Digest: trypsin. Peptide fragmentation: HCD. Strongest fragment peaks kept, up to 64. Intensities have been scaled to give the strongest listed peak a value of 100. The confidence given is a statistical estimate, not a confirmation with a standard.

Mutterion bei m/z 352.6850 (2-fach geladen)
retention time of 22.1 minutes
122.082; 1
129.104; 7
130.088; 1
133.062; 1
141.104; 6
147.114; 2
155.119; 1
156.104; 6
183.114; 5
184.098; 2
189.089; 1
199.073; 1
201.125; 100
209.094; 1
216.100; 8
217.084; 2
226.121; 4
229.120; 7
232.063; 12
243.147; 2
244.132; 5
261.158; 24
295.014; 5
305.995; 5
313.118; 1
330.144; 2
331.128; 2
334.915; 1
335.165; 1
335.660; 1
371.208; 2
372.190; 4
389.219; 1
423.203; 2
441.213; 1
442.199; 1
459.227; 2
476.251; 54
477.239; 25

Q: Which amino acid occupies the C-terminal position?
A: K (lysine).

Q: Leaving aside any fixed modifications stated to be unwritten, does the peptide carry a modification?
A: No modifications to list.

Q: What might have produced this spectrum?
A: DISQNK
Confidence: 0.95

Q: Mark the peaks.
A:
ion	m/z
y1	147.114
y2	261.158
y3	389.219
y4	476.251
b2	229.120
y1-H2O	129.104
y1-NH3	130.088
y2-H2O	243.147
y2-NH3	244.132
y3-H2O	371.208
y3-NH3	372.190
y4-NH3	459.227
a2	201.125
SQ internal	216.100
SQN internal	330.144